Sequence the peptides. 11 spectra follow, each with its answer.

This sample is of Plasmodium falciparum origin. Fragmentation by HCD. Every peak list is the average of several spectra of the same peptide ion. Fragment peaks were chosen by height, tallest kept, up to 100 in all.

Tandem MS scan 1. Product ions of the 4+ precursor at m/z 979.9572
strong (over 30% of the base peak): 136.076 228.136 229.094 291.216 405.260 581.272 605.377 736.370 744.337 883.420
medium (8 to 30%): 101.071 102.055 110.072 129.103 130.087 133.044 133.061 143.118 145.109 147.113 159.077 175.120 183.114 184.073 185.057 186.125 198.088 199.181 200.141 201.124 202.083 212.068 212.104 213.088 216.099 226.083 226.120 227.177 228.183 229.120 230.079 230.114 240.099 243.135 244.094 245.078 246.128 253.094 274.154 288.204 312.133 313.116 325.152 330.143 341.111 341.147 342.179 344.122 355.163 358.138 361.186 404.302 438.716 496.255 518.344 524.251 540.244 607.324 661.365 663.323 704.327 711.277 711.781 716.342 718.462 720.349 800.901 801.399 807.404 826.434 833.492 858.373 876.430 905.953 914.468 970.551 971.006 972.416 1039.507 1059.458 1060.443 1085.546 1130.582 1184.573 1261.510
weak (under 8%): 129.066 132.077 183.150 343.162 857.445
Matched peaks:
291.216,y1 +K[+144.1021]
405.260,y2 +N
518.344,y3 +I
605.377,y4 +S
718.462,y5 +I
833.492,y6 +D
970.551,y7 +H
1130.582,y8 +C[+57.0215]
800.901,y12(2+)
857.445,y13(2+) +I
914.468,y14(2+) +N
971.006,y15(2+) +I
274.154,b1 +[+144.1021]-E
361.186,b2 +S
524.251,b3 +Y
581.272,b4 +G
744.337,b5 +Y
858.373,b6 +N
972.416,b7 +N
1059.458,b8 +S
905.953,y14-NH3(2+)
496.255,a3
716.342,a5
312.133,internal NTN-H2O
330.143,internal NTN
342.179,internal NNI
358.138,internal ENN
102.055,Imm-E
110.072,Imm-H
133.044,Imm-C(cam)
136.076,Imm-Y
145.109,whole tag
801.399,y12(2+) M+1
Best hit: [+144.1021]-ESYGYNNSSNC[+57.0215]INTNNINIENNIC[+57.0215]HDISINK[+144.1021] (prob. 0.99)
Cleavages seen: 20 of 30

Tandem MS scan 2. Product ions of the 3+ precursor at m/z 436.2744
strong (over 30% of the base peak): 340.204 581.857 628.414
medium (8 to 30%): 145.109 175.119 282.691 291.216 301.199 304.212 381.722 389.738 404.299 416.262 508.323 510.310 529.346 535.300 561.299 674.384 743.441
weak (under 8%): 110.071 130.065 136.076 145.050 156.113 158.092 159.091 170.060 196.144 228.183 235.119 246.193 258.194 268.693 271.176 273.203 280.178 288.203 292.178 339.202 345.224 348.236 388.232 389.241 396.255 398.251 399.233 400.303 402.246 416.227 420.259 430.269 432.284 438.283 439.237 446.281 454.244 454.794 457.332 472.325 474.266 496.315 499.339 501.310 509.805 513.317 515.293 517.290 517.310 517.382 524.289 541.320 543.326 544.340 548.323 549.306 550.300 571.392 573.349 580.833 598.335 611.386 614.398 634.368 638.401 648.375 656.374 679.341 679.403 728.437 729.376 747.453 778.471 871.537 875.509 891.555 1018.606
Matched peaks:
175.119,y1 +R
288.203,y2 +I
416.262,y3 +Q
529.346,y4 +L
628.414,y5 +V
743.441,y6 +D
508.323,y7(2+) +K[+144.1021]
292.178,b1 +[+144.1021]-F
282.691,b2(2+) +K[+144.1021]
679.403,b3 +D
340.204,b3(2+)
778.471,b4 +V
389.738,b4(2+)
891.555,b5 +L
446.281,b5(2+)
510.310,b6(2+) +Q
158.092,y1-NH3
271.176,y2-NH3
398.251,y3-H2O
399.233,y3-NH3
611.386,y5-NH3
430.269,precursor-H2O(3+)
388.232,internal K[+144.1021]D
145.109,whole tag
389.241,internal K[+144.1021]D M+1
Best hit: [+144.1021]-FK[+144.1021]DVLQIR (prob. 0.99)
Cleavages seen: 7 of 7

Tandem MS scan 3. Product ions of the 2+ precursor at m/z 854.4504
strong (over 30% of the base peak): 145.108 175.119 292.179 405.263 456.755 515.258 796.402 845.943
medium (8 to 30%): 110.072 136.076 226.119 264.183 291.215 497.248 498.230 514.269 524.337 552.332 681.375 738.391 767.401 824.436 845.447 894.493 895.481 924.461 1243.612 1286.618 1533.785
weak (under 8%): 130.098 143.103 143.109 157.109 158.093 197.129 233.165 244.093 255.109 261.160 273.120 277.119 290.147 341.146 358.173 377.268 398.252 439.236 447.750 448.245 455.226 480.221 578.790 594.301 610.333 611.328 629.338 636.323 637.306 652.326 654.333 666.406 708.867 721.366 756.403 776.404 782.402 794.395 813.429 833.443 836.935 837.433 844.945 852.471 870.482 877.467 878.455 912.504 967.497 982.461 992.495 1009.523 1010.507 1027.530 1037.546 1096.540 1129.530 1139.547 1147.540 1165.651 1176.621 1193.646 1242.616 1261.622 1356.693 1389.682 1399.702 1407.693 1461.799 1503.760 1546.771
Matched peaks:
175.119,y1 +R
290.147,y2 +D
515.258,y4 +PQ
912.504,y7 +QIR
456.755,y7(2+)
1027.530,y8 +D
514.269,y8(2+)
578.790,y9(2+) +E
652.326,y10(2+) +F
708.867,y11(2+) +I
292.179,b1 +[+144.1021]-F
405.263,b2 +I
552.332,b3 +F
681.375,b4 +E
796.402,b5 +D
924.461,b6 +Q
1037.546,b7 +I
1193.646,b8 +R
1533.785,b11 +PQD
767.401,b11(2+)
157.109,y1-H2O
158.093,y1-NH3
273.120,y2-NH3
497.248,y4-H2O
498.230,y4-NH3
654.333,y5-NH3
894.493,y7-H2O
895.481,y7-NH3
447.750,y7-H2O(2+)
448.245,y7-NH3(2+)
1009.523,y8-H2O
1010.507,y8-NH3
1139.547,y9-NH3
1286.618,y10-NH3
1399.702,y11-NH3
1176.621,b8-NH3
264.183,a1
377.268,a2
524.337,a3
1165.651,a8
845.447,precursor-H2O(2+)
845.943,precursor-NH3(2+)
226.119,internal PQ
233.165,internal IF-CO
244.093,internal DQ
261.160,internal IF
277.119,internal FE
341.146,internal PQD
398.252,internal QIR
145.108,whole tag
Best hit: [+144.1021]-FIFEDQIRPQDR (prob. 0.99)
Cleavages seen: 10 of 11

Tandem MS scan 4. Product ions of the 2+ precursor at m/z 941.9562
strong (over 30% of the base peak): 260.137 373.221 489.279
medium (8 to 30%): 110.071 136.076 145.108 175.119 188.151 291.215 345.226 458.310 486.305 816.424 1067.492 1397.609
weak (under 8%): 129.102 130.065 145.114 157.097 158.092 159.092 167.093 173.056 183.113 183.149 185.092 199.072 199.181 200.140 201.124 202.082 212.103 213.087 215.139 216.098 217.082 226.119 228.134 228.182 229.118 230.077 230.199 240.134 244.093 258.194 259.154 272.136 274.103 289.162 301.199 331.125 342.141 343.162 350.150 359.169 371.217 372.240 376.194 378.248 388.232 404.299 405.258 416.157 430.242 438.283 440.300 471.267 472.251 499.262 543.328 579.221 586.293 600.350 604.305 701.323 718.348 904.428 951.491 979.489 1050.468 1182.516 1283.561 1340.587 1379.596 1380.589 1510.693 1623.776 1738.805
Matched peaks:
175.119,y1 +R
289.162,y2 +N
376.194,y3 +S
489.279,y4 +L
604.305,y5 +D
718.348,y6 +N
904.428,y7 +W
1067.492,y8 +Y
1182.516,y9 +D
1283.561,y10 +T
1340.587,y11 +G
1397.609,y12 +G
1510.693,y13 +I
1623.776,y14 +I
260.137,b1 +[+144.1021]-D
373.221,b2 +I
486.305,b3 +I
543.328,b4 +G
600.350,b5 +G
816.424,b7 +TD
979.489,b8 +Y
158.092,y1-NH3
272.136,y2-NH3
359.169,y3-NH3
471.267,y4-H2O
472.251,y4-NH3
586.293,y5-H2O
701.323,y6-NH3
1050.468,y8-NH3
1379.596,y12-H2O
1380.589,y12-NH3
345.226,a2
458.310,a3
951.491,a8
183.113,internal LS-H2O
199.072,internal TD-H2O
201.124,internal LS
202.082,internal SN
216.098,internal GGT
217.082,internal TD
228.134,internal IGG
229.118,internal DL
230.077,internal ND
274.103,internal GTD
331.125,internal GGTD
343.162,internal NDL
350.150,internal YW
416.157,internal WND
579.221,internal DYWN
136.076,Imm-Y
159.092,Imm-W
145.108,whole tag
Best hit: [+144.1021]-DIIGGTDYWNDLSNR (prob. 0.99)
Cleavages seen: 14 of 14

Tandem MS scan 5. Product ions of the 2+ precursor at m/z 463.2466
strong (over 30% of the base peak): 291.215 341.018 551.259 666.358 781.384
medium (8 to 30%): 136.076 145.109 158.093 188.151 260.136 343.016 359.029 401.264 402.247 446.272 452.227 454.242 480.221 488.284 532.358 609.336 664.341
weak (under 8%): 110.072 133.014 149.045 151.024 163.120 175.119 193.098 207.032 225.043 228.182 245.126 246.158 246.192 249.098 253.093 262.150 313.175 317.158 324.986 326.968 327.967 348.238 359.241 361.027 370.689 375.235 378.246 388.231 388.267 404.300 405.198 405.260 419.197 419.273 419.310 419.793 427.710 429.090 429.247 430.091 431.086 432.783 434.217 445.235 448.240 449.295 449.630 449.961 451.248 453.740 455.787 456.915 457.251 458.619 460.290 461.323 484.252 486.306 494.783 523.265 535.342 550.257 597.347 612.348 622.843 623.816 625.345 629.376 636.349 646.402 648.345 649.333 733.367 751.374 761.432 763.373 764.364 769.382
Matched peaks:
175.119,y1 +R
262.150,y2 +S
375.235,y3 +L
446.272,y4 +A
609.336,y5 +Y
666.358,y6 +G
260.136,b1 +[+144.1021]-D
317.158,b2 +G
480.221,b3 +Y
551.259,b4 +A
664.341,b5 +L
751.374,b6 +S
158.093,y1-NH3
245.126,y2-NH3
429.247,y4-NH3
648.345,y6-H2O
649.333,y6-NH3
733.367,b6-H2O
452.227,a3
523.265,a4
636.349,a5
454.242,precursor-H2O(2+)
136.076,Imm-Y
145.109,whole tag
Best hit: [+144.1021]-DGYALSR (prob. 0.99)
Cleavages seen: 6 of 6

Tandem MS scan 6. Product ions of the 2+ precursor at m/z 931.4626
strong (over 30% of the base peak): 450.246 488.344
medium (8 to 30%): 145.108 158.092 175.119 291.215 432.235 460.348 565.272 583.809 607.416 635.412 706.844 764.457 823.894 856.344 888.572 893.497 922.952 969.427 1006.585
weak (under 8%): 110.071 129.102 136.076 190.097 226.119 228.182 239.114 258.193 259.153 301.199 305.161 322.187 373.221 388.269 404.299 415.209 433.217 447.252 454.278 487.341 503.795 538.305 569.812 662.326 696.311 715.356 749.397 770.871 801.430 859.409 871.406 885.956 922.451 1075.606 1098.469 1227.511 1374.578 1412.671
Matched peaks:
175.119,y1 +R
322.187,y2 +F
450.246,y3 +Q
565.272,y4 +D
696.311,y5 +M
856.344,y6 +C[+57.0215]
969.427,y7 +L
1098.469,y8 +E
1227.511,y9 +E
1374.578,y10 +F
823.894,y11(2+) +K[+144.1021]
488.344,b2 +[+144.1021]-AK[+144.1021]
635.412,b3 +F
764.457,b4 +E
893.497,b5 +E
1006.585,b6 +L
503.795,b6(2+)
583.809,b7(2+) +C[+57.0215]
1412.671,b9 +MD
706.844,b9(2+)
770.871,b10(2+) +Q
158.092,y1-NH3
305.161,y2-NH3
432.235,y3-H2O
433.217,y3-NH3
460.348,a2
607.416,a3
922.451,precursor-H2O(2+)
922.952,precursor-NH3(2+)
145.108,whole tag
Best hit: [+144.1021]-AK[+144.1021]FEELC[+57.0215]MDQFR (prob. 0.99)
Cleavages seen: 11 of 11

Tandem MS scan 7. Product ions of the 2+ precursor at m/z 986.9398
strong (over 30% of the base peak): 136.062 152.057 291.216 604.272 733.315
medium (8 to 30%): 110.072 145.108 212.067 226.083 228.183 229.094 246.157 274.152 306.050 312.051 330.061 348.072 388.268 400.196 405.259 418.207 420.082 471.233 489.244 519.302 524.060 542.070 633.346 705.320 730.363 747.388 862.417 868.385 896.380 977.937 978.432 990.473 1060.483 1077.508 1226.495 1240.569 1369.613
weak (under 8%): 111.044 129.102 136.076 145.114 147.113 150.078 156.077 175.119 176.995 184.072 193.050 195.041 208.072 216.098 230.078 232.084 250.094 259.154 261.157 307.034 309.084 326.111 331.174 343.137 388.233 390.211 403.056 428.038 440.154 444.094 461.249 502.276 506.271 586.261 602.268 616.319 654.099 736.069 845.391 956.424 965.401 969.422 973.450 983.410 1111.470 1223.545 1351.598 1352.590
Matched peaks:
291.216,y1 +K[+144.1021]
405.259,y2 +N
519.302,y3 +N
633.346,y4 +N
747.388,y5 +N
862.417,y6 +D
990.473,y7 +Q
1077.508,y8 +S
1240.569,y9 +Y
1369.613,y10 +E
274.152,b1 +[+144.1021]-E
331.174,b2 +G
418.207,b3 +S
489.244,b4 +A
604.272,b5 +D
733.315,b6 +E
896.380,b7 +Y
983.410,b8 +S
1111.470,b9 +Q
1226.495,b10 +D
388.233,y2-NH3
502.276,y3-NH3
616.319,y4-NH3
730.363,y5-NH3
845.391,y6-NH3
973.450,y7-NH3
1060.483,y8-NH3
1223.545,y9-NH3
1351.598,y10-H2O
1352.590,y10-NH3
400.196,b3-H2O
471.233,b4-H2O
586.261,b5-H2O
965.401,b8-H2O
246.157,a1
390.211,a3
461.249,a4
705.320,a6
868.385,a7
977.937,precursor-H2O(2+)
978.432,precursor-NH3(2+)
216.098,internal SQ
229.094,internal NN
230.078,internal DN
343.137,internal NNN
136.076,Imm-Y
145.108,whole tag
Best hit: [+144.1021]-EGSADEYSQDNNNNK[+144.1021] (prob. 0.99)
Cleavages seen: 14 of 14

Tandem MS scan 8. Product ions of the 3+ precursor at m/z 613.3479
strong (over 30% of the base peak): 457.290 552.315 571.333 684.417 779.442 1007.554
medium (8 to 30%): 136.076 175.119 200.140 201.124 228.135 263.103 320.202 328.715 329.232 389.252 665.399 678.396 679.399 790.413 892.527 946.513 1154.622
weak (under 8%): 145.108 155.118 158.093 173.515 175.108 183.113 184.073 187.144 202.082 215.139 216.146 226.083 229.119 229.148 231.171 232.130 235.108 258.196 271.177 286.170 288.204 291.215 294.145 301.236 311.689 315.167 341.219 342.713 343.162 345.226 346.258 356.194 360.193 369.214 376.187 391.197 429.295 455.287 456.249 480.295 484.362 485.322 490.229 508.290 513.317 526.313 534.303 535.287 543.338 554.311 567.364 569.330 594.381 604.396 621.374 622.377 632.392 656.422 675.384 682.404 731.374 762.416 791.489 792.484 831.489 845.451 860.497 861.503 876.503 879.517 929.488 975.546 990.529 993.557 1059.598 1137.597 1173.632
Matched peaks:
175.119,y1 +R
288.204,y2 +L
389.252,y3 +T
552.315,y4 +Y
665.399,y5 +L
779.442,y6 +N
892.527,y7 +I
1007.554,y8 +D
1154.622,y9 +F
216.146,b1 +[+144.1021]-A
329.232,b2 +I
457.290,b3 +Q
571.333,b4 +N
684.417,b5 +I
831.489,b6 +F
946.513,b7 +D
1059.598,b8 +I
1173.632,b9 +N
158.093,y1-NH3
271.177,y2-NH3
534.303,y4-H2O
535.287,y4-NH3
762.416,y6-NH3
990.529,y8-NH3
1137.597,y9-NH3
554.311,b4-NH3
929.488,b7-NH3
301.236,a2
429.295,a3
543.338,a4
656.422,a5
187.144,internal TL-CO
200.140,internal NI-CO
201.124,internal DI-CO
215.139,internal TL
228.135,internal NI
229.119,internal DI
235.108,internal FD-CO
263.103,internal FD
341.219,internal INL
343.162,internal DIN
356.194,internal IQN
376.187,internal IFD
391.197,internal NLY
456.249,internal DINL
490.229,internal NIFD
136.076,Imm-Y
145.108,whole tag
Best hit: [+144.1021]-AIQNIFDINLYTLR (prob. 0.99)
Cleavages seen: 13 of 13

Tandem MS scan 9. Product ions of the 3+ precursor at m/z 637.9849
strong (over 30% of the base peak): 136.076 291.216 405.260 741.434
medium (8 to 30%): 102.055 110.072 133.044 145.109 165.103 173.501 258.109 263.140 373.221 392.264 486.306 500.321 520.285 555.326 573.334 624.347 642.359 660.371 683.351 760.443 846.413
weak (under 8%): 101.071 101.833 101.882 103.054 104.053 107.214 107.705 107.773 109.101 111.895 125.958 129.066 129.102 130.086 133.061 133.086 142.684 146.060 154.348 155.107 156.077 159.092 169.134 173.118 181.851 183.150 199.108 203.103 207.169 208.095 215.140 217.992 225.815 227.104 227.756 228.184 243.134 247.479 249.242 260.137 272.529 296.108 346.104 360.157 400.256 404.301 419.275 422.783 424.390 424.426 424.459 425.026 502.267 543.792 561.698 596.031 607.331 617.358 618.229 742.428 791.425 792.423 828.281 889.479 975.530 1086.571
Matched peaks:
291.216,y1 +K[+144.1021]
405.260,y2 +N
520.285,y3 +D
683.351,y4 +Y
846.413,y5 +Y
260.137,b1 +[+144.1021]-D
373.221,b2 +I
486.306,b3 +L
573.334,b4 +S
660.371,b5 +S
555.326,b4-H2O
642.359,b5-H2O
741.434,b6-H2O
133.044,Imm-C(cam)
136.076,Imm-Y
145.109,whole tag
742.428,b6-H2O M+1
Best hit: [+144.1021]-DILSSVFC[+57.0215]YYDNK[+144.1021] (prob. 0.99)
Cleavages seen: 10 of 12

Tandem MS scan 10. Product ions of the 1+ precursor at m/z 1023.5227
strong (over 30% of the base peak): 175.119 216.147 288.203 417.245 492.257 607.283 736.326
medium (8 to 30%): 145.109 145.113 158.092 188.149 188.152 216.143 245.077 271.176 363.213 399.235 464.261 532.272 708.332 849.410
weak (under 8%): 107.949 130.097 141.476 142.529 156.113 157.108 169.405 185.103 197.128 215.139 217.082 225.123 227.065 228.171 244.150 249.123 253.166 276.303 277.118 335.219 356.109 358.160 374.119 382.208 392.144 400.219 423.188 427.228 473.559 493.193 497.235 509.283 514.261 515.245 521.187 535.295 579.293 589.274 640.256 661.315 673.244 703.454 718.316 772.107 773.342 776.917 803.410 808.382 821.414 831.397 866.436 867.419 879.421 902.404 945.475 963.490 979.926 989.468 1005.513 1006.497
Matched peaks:
175.119,y1 +R
288.203,y2 +L
417.245,y3 +E
532.272,y4 +D
661.315,y5 +E
808.382,y6 +F
216.147,b1 +[+144.1021]-A
363.213,b2 +F
492.257,b3 +E
607.283,b4 +D
736.326,b5 +E
849.410,b6 +L
157.108,y1-H2O
399.235,y3-H2O
514.261,y4-H2O
515.245,y4-NH3
589.274,b4-H2O
718.316,b5-H2O
831.397,b6-H2O
188.152,a1
335.219,a2
464.261,a3
579.293,a4
708.332,a5
821.414,a6
1005.513,precursor-H2O
1006.497,precursor-NH3
217.082,internal ED-CO
227.065,internal ED-H2O
245.077,internal ED
249.123,internal FE-CO
277.118,internal FE
356.109,internal EDE-H2O
358.160,internal DEL
374.119,internal EDE
392.144,internal FED
521.187,internal FEDE
145.109,whole tag
Best hit: [+144.1021]-AFEDELR (prob. 0.99)
Cleavages seen: 6 of 6

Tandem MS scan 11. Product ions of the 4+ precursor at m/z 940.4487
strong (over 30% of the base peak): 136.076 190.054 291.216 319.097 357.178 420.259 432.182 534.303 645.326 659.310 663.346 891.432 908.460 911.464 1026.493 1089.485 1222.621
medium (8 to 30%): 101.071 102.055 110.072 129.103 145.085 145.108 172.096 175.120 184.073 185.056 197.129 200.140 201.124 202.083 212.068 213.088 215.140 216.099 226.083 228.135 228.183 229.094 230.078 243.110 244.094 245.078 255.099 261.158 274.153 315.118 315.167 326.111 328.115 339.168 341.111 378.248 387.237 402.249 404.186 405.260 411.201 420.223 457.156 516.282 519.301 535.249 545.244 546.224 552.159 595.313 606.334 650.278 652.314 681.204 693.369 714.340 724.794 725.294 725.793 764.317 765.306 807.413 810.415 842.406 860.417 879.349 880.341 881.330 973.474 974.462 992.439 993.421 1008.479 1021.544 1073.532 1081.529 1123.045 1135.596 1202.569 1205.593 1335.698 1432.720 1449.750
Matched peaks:
291.216,y1 +K[+144.1021]
420.259,y2 +E
534.303,y3 +N
663.346,y4 +E
810.415,y5 +F
911.464,y6 +T
1026.493,y7 +D
274.153,b1 +[+144.1021]-E
387.237,b2 +I
516.282,b3 +E
645.326,b4 +E
860.417,b6 +SQ
974.462,b7 +N
1089.485,b8 +D
1202.569,b9 +I
1081.529,b16(2+)
402.249,y2-H2O
1008.479,y7-H2O
714.340,b5-H2O
842.406,b6-H2O
1123.045,b17-H2O(2+)
315.167,internal TNV
101.071,Imm-Q
102.055,Imm-E
145.108,whole tag
Best hit: [+144.1021]-EIEESQNDITNVK[+144.1021]EEDTIDNQDTFENEK[+144.1021] (prob. 0.99)
Cleavages seen: 16 of 27